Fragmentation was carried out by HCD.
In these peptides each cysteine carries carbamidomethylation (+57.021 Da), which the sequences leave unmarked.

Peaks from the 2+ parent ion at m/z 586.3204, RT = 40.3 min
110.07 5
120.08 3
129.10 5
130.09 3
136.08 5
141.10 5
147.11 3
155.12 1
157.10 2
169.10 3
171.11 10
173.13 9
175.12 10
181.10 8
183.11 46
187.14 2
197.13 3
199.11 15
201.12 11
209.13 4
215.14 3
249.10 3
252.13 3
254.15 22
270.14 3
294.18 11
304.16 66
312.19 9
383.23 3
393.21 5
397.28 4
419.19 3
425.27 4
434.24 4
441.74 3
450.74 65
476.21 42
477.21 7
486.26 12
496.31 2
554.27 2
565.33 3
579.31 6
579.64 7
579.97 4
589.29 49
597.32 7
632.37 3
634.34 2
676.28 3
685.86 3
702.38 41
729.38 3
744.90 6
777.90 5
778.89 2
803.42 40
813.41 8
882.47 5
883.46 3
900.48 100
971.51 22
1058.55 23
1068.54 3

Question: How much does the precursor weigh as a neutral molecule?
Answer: Mass (neutral) 1170.626 Da, computed as (m/z − 1.00728) × 2.

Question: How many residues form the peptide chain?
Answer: Residue count: 11.

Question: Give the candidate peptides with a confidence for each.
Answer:
* LSAPTLLGDER (confident)

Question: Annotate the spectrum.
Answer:
175.12: y1
304.16: y2
419.19: y3
476.21: y4
589.29: y5
702.38: y6
803.42: y7
900.48: y8
450.74: y8²⁺
971.51: y9
486.26: y9²⁺
1058.55: y10
201.12: b2
393.21: y7-H2O²⁺
882.47: y8-H2O
883.46: y8-NH3
441.74: y8-H2O²⁺
183.11: b2-H2O
254.15: b3-H2O
565.33: b6-H2O
173.13: a2
141.10: internal-AP-CO
169.10: internal-AP
171.11: internal-LG
181.10: internal-PT-H2O
187.14: internal-TL-CO
197.13: internal-TL-H2O
199.11: internal-PT
215.14: internal-TL
252.13: internal-APT-H2O
270.14: internal-APT
294.18: internal-PTL-H2O
312.19: internal-PTL
383.23: internal-APTL
425.27: internal-PTLL
597.32: internal-PTLLGD

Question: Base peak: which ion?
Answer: m/z 900.48: y8, the last 8 residues (PTLLGDER), charge 1+.

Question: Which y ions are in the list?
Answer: y1, y2, y3, y4, y5, y6, y7, y8, y9 and y10.

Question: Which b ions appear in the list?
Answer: b2.

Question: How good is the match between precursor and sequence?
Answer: +1.5 ppm, based on a calculated m/z of 586.3195.